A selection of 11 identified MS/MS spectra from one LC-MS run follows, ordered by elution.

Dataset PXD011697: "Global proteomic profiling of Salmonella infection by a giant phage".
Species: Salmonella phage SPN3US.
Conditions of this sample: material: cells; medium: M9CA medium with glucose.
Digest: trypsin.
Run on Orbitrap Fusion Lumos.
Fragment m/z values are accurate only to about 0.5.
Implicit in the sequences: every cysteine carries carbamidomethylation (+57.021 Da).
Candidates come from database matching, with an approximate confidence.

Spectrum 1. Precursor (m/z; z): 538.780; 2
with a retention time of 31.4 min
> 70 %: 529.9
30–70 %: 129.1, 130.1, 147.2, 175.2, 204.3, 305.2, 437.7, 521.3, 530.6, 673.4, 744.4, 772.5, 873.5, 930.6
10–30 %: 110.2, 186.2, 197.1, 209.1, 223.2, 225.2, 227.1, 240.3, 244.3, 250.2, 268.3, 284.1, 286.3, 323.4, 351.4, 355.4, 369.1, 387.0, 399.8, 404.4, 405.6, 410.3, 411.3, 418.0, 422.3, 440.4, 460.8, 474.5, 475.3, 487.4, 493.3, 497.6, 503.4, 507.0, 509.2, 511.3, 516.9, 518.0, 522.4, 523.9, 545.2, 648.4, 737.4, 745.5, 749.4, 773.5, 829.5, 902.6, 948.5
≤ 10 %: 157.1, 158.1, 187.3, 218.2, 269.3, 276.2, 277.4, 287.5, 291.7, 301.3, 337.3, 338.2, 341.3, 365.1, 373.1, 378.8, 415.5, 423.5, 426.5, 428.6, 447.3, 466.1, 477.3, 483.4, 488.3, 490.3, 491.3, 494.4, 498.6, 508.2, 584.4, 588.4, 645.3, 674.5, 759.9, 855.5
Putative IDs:
1. (ac)-SRVCQVTGK - almost certain
Modified residues: acetylation on the N-terminus; Elemental formula: C43H77N15O15S; Calculated mass: 1075.5444 Da; Share of listed intensity explained: 34%
Explained peaks: 129.1: y1-18, 147.2: y1, 186.2: y2-18, 204.3: y2, 268.3: b2-18, 286.3: b2, 305.2: y3, 337.3: b5(2+), 404.4: y4, 474.5: y8(2+), 529.9: precursor-18(2+), 673.4: b5, 674.5: b5 13C, 772.5: b6, 855.5: b7-18, 873.5: b7, 930.6: b8

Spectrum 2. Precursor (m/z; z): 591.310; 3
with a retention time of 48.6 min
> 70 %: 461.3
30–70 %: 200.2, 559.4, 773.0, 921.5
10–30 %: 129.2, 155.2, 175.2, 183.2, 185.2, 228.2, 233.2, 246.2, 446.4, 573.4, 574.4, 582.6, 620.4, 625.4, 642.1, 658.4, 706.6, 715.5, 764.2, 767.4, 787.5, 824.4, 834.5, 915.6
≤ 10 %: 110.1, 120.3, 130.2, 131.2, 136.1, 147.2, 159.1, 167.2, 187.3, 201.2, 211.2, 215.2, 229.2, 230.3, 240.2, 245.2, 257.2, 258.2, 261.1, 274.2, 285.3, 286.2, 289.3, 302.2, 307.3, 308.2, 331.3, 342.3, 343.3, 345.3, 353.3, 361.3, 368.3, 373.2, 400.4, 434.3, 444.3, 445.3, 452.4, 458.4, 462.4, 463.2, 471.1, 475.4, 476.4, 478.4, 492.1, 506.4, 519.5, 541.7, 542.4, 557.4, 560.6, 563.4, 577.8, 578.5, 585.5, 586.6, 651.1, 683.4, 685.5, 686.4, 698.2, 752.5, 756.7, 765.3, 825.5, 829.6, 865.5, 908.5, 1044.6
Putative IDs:
1. NLDEQQEKEVITVAR - almost certain
Modified residues: none; Elemental formula: C74H126N22O28; Calculated mass: 1770.9112 Da; Share of listed intensity explained: 35%
Explained peaks: 175.2: y1, 200.2: a2, 211.2: b2-17, 228.2: b2, 246.2: y2, 343.3: b3, 345.3: y3, 446.4: y4, 458.4: y8(2+), 542.4: y5-17, 559.4: y5, 560.6: y5 13C, 642.1: y11-18(2+), 658.4: y6, 706.6: y12-18(2+), 715.5: y12(2+), 764.2: b13(2+) or y13-18(2+), 773.0: y13(2+), 787.5: y7, 829.6: y14(2+), 915.6: y8, 1044.6: y9

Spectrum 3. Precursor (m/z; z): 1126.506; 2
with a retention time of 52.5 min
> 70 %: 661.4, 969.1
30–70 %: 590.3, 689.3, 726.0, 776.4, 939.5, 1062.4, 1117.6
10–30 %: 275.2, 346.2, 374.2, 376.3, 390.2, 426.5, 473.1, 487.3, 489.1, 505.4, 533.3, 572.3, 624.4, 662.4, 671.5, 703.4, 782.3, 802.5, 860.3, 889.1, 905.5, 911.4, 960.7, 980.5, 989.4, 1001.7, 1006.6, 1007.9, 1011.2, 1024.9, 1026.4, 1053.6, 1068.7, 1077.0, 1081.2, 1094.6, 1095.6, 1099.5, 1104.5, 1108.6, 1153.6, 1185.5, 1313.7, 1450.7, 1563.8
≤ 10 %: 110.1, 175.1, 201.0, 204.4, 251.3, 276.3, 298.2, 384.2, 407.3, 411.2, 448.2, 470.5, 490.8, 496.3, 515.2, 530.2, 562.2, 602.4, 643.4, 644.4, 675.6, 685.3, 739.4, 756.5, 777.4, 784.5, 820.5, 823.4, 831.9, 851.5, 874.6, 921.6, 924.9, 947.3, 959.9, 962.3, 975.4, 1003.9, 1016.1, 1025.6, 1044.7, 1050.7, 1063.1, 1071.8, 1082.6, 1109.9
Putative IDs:
1. VTDCGGVLHCFTEDRETAGK - almost certain
Modified residues: only the fixed ones; Elemental formula: C92H146N28O34S2; Calculated mass: 2250.9998 Da; Share of listed intensity explained: 54%
Explained peaks: 110.1: imm(H), 201.0: b2, 275.2: y3, 298.2: b3-18, 376.3: y4, 448.2: a4, 505.4: y5, 515.2: b5-18, 533.3: b5, 562.2: a6, 572.3: b6-18, 590.3: b6, 643.4: y6-18, 661.4: y6, 662.4: y6 13C, 689.3: b7, 726.0: y12(2+), 776.4: y7, 777.4: y7 13C, 802.5: b8, 851.5: y15-18(2+), 874.6: b15(2+), 889.1: y16(2+), 905.5: y8, 911.4: a9, 921.6: b9-18, 939.5: b9, 969.1: y17(2+), 1006.6: y9, 1053.6: b19(2+), 1077.0: y19(2+), 1099.5: b10, 1117.6: precursor-18(2+), 1153.6: y10, 1313.7: y11, 1450.7: y12, 1563.8: y13

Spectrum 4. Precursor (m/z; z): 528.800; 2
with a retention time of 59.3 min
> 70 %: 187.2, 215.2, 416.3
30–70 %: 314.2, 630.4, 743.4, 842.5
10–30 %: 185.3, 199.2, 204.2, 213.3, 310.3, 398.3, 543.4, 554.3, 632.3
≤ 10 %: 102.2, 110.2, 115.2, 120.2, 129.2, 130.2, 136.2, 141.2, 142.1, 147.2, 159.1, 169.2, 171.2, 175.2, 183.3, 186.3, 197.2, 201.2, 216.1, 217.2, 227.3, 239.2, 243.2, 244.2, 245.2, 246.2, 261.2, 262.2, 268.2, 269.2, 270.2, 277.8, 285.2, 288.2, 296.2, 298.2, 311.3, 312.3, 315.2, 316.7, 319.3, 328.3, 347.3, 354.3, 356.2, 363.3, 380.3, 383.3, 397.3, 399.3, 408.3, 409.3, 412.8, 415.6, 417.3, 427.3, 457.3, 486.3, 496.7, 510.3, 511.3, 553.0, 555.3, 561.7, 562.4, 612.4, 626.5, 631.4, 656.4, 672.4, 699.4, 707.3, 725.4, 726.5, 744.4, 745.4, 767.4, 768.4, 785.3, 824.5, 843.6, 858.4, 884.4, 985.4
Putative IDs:
1. DVVLTLPDGK - almost certain
Modified residues: none; Elemental formula: C47H81N11O16; Calculated mass: 1055.5863 Da; Share of listed intensity explained: 58%
Explained peaks: 147.2: y1, 187.2: a2, 197.2: b2-18, 204.2: y2, 215.2: b2, 296.2: b3-18, 314.2: b3, 319.3: y3, 398.3: y4-18, 409.3: b4-18, 412.8: y8-18(2+), 416.3: y4, 417.3: y4 13C, 427.3: b4, 612.4: y6-18, 630.4: y6, 631.4: y6 13C, 743.4: y7, 744.4: y7 13C, 842.5: y8, 843.6: y8 13C

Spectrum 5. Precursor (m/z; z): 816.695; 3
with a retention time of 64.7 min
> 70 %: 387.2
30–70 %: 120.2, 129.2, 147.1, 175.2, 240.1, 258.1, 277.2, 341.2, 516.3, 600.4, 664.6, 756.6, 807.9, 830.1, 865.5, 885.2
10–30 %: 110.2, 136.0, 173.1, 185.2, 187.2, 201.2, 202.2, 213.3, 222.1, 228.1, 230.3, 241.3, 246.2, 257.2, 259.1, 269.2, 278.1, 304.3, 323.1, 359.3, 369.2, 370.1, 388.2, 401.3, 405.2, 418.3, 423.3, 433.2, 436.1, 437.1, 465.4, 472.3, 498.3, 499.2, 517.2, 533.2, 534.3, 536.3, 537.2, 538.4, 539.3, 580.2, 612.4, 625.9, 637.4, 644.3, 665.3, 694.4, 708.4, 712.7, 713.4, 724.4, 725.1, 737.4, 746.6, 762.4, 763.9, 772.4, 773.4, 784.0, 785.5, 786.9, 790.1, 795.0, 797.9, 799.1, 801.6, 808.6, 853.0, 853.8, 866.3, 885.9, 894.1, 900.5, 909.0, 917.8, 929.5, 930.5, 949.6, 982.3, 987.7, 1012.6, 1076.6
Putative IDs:
1. EQM(ox)EQQFSSNFFGAHQLTM(ox)R - almost certain
Modified residues: oxidation on M3 and oxidation on M19; Elemental formula: C104H154N30O35S2; Calculated mass: 2447.0634 Da; Share of listed intensity explained: 31%
Explained peaks: 110.2: imm(H), 120.2: imm(F), 175.2: y1, 240.1: b2-18, 258.1: b2, 387.2: b3-18, 405.2: b3, 423.3: y3, 516.3: b4-18, 536.3: y4, 612.4: y10(2+), 644.3: b5-18, 664.6: y5, 756.6: y13(2+), 762.4: a6, 801.6: y6, 830.1: y14(2+), 894.1: y15(2+), 929.5: y8, 930.5: y8 13C, 1076.6: y9

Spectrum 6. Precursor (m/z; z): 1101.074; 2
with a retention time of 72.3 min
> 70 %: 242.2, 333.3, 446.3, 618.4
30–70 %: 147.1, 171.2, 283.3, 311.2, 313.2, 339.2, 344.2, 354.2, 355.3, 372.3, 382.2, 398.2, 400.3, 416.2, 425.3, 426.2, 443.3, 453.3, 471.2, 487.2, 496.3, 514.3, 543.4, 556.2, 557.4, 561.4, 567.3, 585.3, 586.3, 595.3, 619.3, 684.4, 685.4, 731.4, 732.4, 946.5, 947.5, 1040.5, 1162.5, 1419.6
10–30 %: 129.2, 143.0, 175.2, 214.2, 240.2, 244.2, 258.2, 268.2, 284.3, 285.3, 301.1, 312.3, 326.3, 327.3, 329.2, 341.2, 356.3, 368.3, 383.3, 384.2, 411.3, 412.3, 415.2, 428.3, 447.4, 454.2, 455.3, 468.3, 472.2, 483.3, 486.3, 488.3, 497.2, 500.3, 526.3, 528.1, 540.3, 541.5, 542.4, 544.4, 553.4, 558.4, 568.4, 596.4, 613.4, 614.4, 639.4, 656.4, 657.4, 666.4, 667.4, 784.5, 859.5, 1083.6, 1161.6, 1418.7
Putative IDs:
1. VAAASAGGVVGSLSQSQLGDLGEK - almost certain
Modified residues: none; Elemental formula: C92H157N27O35; Calculated mass: 2200.1335 Da; Share of listed intensity explained: 46%
Explained peaks: 129.2: y1-18, 147.1: y1, 171.2: b2, 214.2: a3, 242.2: b3, 258.2: y2-18, 285.3: a4, 313.2: b4, 333.3: y3, 372.3: a5, 382.2: b5-18, 383.3: b5-18 13C, 400.3: b5, 428.3: y4-18, 443.3: a6, 446.3: y4, 447.4: y4 13C, 453.3: b6-18, 471.2: b6, 500.3: a7, 561.4: y5, 567.3: b8-18, 585.3: b8, 618.4: y6, 619.3: y6 13C, 656.4: a9, 666.4: b9-18, 684.4: b9, 731.4: y7, 732.4: y7 13C, 859.5: y8, 946.5: y9, 947.5: y9 13C, 1040.5: b13, 1161.6: y11, 1418.7: y14

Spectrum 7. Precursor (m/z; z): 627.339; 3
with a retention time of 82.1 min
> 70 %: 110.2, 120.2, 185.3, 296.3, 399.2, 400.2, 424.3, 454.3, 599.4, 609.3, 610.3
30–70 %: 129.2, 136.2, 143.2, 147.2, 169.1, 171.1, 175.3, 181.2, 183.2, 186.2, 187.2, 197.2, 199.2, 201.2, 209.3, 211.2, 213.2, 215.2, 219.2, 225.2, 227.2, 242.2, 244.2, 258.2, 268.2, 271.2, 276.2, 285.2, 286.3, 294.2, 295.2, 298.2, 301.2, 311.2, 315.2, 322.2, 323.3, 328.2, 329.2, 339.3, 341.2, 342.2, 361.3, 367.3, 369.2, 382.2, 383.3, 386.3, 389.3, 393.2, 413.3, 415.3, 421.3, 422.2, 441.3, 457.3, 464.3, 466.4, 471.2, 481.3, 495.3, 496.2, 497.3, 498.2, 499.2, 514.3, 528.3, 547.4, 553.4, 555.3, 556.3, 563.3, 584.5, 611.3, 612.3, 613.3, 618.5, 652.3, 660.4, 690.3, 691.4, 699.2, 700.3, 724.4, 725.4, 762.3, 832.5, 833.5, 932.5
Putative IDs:
1. GLAAGADVSFGSFGLKAVGR - highly likely
Modified residues: none; Elemental formula: C84H134N24O25; Calculated mass: 1878.9952 Da; Share of listed intensity explained: 11%
Explained peaks: 120.2: imm(F), 143.2: a2, 171.1: b2, 175.3: y1, 242.2: b3, 441.3: b6, 496.2: y10(2+), 556.3: b7, 613.3: y12(2+), 700.3: y7

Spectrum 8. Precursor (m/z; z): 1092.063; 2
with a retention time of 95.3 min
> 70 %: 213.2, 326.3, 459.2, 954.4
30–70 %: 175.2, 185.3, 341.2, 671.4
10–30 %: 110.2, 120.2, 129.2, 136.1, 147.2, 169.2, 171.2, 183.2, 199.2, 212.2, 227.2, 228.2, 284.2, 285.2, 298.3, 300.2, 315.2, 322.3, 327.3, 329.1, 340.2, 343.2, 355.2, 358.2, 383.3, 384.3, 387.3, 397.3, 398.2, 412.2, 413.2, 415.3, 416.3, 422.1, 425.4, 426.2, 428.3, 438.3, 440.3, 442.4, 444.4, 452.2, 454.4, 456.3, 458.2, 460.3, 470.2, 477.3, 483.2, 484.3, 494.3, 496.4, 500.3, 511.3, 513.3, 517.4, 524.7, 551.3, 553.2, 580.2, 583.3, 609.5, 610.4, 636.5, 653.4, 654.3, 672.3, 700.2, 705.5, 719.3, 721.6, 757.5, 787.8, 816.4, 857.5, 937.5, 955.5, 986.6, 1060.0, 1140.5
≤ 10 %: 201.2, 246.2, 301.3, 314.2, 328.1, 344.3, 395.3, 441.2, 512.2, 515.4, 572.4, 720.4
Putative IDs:
1. VLLVQGTAFNWPWPDHFR - almost certain
Modified residues: none; Elemental formula: C106H147N27O24; Calculated mass: 2182.1112 Da; Share of listed intensity explained: 42%
Explained peaks: 110.2: imm(H), 120.2: imm(F), 175.2: y1, 185.3: a2, 213.2: b2, 298.3: a3, 322.3: y2, 326.3: b3, 397.3: a4, 425.4: b4, 459.2: y3, 460.3: y3 13C, 610.4: b6, 653.4: y5-18, 654.3: y5-17, 671.4: y5, 672.3: y5 13C, 857.5: y6, 937.5: y7-17, 954.4: y7, 955.5: y7 13C, 1140.5: y8

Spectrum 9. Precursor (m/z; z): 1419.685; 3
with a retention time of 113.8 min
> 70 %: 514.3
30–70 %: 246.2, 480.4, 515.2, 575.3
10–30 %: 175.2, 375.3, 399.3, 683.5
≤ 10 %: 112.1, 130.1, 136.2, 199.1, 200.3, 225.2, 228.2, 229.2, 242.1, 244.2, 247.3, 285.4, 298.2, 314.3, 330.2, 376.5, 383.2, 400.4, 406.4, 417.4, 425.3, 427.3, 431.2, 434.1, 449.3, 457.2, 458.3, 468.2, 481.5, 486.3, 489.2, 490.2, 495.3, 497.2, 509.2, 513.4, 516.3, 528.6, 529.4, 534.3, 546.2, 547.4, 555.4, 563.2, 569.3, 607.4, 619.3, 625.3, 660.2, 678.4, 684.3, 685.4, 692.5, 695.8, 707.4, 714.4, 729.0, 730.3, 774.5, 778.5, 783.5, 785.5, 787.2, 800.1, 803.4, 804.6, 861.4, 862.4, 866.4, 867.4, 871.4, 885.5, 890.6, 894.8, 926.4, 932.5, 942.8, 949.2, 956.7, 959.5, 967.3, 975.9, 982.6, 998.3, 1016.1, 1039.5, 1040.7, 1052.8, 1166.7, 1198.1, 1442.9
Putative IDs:
1. RIEDGINQVQCSVAEYPEAITYLLEQYDRVEAEEAR - almost certain
Modified residues: only the fixed ones; Elemental formula: C183H286N50O65S; Calculated mass: 4256.0332 Da; Share of listed intensity explained: 43%
Explained peaks: 136.2: imm(Y), 175.2: y1, 246.2: y2, 375.3: y3, 399.3: b3, 480.4: y8(2+), 514.3: b4, 515.2: b4 13C, 575.3: y5, 683.5: y11(2+), 803.4: y7, 926.4: b8, 942.8: y15(2+), 959.5: y8, 1198.1: y20(2+)

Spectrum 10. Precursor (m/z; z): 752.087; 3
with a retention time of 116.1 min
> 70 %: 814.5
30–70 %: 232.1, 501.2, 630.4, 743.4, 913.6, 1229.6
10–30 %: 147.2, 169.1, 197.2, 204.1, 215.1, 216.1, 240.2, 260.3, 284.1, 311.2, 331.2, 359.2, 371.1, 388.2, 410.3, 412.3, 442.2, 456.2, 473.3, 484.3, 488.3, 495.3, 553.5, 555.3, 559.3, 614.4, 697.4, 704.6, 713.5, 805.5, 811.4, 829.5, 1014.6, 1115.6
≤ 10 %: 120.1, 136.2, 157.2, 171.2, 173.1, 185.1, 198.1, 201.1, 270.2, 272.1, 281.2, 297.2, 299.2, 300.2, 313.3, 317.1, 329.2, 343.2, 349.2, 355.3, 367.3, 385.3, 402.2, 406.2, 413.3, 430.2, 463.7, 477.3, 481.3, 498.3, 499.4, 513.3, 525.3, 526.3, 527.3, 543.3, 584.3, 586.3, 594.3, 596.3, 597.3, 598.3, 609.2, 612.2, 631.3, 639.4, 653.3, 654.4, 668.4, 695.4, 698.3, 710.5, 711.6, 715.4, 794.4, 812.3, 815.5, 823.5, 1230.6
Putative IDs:
1. ACVGIITNPVNTTVAIAAEVLK - almost certain
Modified residues: only the fixed ones; Elemental formula: C99H172N26O31S; Calculated mass: 2253.2403 Da; Share of listed intensity explained: 55%
Explained peaks: 147.2: y1, 204.1: a2, 232.1: b2, 260.3: y2, 331.2: b3, 359.2: y3, 388.2: b4, 473.3: a5, 488.3: y4, 501.2: b5, 559.3: y5, 586.3: a6, 596.3: b6-18, 614.4: b6, 630.4: y6, 631.3: y6 13C, 697.4: b7-18, 704.6: y14-18(2+), 713.5: y14(2+), 715.4: b7, 743.4: y7, 811.4: b8-18, 814.5: y8, 815.5: y8 13C, 829.5: b8, 913.6: y9, 1014.6: y10, 1115.6: y11, 1229.6: y12, 1230.6: y12 13C

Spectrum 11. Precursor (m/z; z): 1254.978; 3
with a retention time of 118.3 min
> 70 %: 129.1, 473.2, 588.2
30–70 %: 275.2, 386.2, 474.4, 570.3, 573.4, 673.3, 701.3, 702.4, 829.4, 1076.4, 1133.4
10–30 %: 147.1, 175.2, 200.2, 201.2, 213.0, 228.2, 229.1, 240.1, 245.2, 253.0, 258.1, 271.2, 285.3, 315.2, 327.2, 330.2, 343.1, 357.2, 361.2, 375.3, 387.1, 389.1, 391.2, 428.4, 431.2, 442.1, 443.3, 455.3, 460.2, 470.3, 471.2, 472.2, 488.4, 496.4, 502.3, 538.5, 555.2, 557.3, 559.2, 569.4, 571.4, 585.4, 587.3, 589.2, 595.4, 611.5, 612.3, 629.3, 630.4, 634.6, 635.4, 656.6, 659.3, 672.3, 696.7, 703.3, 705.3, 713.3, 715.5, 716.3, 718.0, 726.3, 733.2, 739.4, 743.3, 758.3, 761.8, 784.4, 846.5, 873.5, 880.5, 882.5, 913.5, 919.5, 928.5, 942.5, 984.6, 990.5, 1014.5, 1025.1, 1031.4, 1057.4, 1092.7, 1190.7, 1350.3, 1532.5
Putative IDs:
1. AKADSDIGALDLTLDIGNAAFSTVFSRPVTENPTQK - almost certain
Modified residues: none; Elemental formula: C164H264N44O57; Calculated mass: 3761.9112 Da; Share of listed intensity explained: 35%
Explained peaks: 129.1: y1-18, 147.1: y1, 200.2: b2, 258.1: y2-17, 271.2: b3, 275.2: y2, 386.2: b4, 387.1: b4 13C, 473.2: y4 or b5, 570.3: b6-18 or y5-17, 587.3: y5, 588.2: b6, 589.2: b6 13C, 673.3: a7, 701.3: b7, 716.3: y6, 758.3: b8, 829.4: b9, 928.5: b19(2+), 942.5: b10, 990.5: y18(2+), 1057.4: b11, 1076.4: y20(2+)